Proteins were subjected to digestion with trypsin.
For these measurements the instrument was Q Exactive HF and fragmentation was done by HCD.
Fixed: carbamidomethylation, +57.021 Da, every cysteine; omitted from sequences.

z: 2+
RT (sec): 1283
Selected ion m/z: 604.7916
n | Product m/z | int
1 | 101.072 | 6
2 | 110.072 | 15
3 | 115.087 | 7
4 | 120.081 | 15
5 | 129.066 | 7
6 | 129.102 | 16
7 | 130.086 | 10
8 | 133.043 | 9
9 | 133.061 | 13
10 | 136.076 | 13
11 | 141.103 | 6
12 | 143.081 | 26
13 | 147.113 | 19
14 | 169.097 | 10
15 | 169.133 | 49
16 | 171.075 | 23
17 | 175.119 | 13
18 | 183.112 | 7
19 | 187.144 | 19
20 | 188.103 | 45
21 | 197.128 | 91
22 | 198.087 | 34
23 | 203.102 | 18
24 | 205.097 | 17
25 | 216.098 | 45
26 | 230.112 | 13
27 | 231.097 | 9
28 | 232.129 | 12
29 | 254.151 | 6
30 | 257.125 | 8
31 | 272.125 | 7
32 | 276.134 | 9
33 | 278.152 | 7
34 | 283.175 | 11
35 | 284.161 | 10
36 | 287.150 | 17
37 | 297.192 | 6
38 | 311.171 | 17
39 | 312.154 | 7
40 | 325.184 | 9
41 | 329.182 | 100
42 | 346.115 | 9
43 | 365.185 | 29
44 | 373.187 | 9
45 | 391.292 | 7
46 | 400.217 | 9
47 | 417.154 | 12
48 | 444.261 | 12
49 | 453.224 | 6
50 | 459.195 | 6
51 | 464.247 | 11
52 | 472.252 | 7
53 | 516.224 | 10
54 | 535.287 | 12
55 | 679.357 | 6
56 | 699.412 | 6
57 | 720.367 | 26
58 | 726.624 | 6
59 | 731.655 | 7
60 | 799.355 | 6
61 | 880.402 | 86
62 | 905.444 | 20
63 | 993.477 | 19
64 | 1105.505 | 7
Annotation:
- y1 +K, 147.113
- y2 +M, 278.152
- y3 +S, 365.185
- y4 +V, 464.247
- y5 +A, 535.287
- y7 +GQ, 720.367
- y8 +C, 880.402
- y9 +I, 993.477
- b2 +NT, 216.098
- b3 +I, 329.182
- y1-H2O, 129.102
- y1-NH3, 130.086
- b2-H2O, 198.087
- b3-H2O, 311.171
- b3-NH3, 312.154
- a2, 188.103
- GQA internal, 257.125
- CGQ internal, 346.115
- CGQA internal, 417.154
- Imm-Q, 101.072
- Imm-C(cam), 133.043
Best hit: NTICGQAVSMK
Match confidence: near certain
Elemental formula: C48H85N15O17S2
Explained intensity: 48%
Bonds covered: 8 of 10
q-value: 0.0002